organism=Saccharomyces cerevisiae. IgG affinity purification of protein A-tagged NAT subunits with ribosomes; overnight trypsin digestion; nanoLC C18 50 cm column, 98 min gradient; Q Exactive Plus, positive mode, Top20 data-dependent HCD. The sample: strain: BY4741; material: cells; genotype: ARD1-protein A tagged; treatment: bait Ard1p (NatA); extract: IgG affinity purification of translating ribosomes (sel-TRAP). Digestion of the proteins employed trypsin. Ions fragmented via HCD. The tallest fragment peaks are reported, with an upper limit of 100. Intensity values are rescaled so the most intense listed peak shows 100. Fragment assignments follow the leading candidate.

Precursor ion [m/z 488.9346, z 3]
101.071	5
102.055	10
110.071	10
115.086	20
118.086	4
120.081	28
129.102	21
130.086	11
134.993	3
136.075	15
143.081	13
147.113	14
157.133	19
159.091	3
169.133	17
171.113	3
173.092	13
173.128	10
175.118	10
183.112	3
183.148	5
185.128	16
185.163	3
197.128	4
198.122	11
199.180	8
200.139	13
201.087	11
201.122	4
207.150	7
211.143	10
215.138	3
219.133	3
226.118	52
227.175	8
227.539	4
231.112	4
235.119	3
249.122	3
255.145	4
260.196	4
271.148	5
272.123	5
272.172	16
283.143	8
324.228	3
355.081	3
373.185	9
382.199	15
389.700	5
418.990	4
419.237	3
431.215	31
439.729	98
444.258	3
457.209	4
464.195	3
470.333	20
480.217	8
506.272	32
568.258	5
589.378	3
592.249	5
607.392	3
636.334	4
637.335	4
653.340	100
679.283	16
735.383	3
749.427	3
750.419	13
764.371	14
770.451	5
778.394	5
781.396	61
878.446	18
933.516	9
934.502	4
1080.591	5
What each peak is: immonium E (102.055); immonium H (110.071); immonium F (120.081); y1-H2O (129.102); y1-NH3 (130.086); immonium Y (136.075); y1 (147.113); a2 (157.133); b2 (185.128); y2 (260.196); y4 (470.333); y5 (607.392); y6 (770.451); y7 (933.516); y8 (1080.591)
Possible sequences:
- IAAEFYYHPILK - very strong, 99%
PTMs: none | Molecular formula: C73H105N15O17 | Monoisotopic mass: 1463.7813 Da | Organism: Saccharomyces cerevisiae | Measured neutral mass: 1463.782 Da